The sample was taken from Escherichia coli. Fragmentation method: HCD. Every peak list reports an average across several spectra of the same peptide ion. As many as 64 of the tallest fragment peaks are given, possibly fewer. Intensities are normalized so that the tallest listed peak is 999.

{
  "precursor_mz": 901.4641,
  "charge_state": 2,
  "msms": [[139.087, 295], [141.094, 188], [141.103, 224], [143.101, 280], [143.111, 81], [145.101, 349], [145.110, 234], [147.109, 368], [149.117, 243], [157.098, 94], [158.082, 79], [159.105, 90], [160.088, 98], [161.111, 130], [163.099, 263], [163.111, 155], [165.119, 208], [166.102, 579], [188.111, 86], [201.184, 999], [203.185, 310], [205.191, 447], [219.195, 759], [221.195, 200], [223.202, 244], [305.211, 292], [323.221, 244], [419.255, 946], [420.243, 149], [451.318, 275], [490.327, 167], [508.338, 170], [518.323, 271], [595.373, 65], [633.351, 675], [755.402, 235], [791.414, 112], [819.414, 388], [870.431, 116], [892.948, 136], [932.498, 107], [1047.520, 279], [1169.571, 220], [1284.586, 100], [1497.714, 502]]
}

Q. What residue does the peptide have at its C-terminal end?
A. Lysine [K].

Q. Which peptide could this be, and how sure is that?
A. [iTRAQ8plex]-NVDGEIDC[Carbamidomethyl]SGK[iTRAQ8plex] (99%)

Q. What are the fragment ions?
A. 305.211: cleaved tag, 419.255: b1, 451.318: y1, 490.327: a2, 508.338: y2, 518.323: b2, 595.373: y3, 633.351: b3, 755.402: y4, 791.414: a5, 819.414: b5, 870.431: y5, 892.948: prec-NH3 2+, 932.498: b6, 1047.520: b7, 1169.571: y8